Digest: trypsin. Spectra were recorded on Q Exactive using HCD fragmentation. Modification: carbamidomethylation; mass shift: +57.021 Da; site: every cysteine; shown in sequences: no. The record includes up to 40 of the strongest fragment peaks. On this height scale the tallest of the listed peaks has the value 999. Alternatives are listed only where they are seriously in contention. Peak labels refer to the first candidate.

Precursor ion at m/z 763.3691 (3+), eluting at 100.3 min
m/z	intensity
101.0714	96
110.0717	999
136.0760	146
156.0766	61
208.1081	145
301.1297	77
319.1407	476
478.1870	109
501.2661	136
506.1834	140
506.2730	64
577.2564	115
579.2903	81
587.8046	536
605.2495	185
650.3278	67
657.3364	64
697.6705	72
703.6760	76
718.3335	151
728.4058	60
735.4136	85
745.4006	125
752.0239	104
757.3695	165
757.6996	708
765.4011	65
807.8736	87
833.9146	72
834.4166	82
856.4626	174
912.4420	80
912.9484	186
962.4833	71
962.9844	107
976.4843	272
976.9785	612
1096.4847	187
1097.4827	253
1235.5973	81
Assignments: a1 (101.07) | H immonium (110.07) | Y immonium (136.08) | b2-H2O (208.11) | y2-H2O (301.13) | y2 (319.14) | b4-NH3 (506.18) | y8 2+ (506.27) | y9-NH3 2+ (579.29) | y9 2+ (587.80) | b5-NH3 (605.25) | y5 (657.34) | b6-NH3 (718.33) | precursor-H2O 3+ (757.37) | precursor-NH3 3+ (757.70) | b13-NH3 2+ (807.87) | y13 2+ (833.91) | y13 2+ iso1 (834.42) | b15-H2O 2+ (912.44) | b15-NH3 2+ (912.95) | b16-H2O 2+ (976.48) | b16-NH3 2+ (976.98) | b9-H2O (1096.48) | b9-NH3 (1097.48)
Likeliest peptide: QPCHVIYTDYRPTPLQHY
Confidence in the match: fairly confident
Lower-ranked matches: nothing close
Modified residues: only the fixed ones
Formula: C104H150N28O29S
Calculated mass: 2287.0844 Da
Mass error: +0.5 ppm
Explained intensity: 80%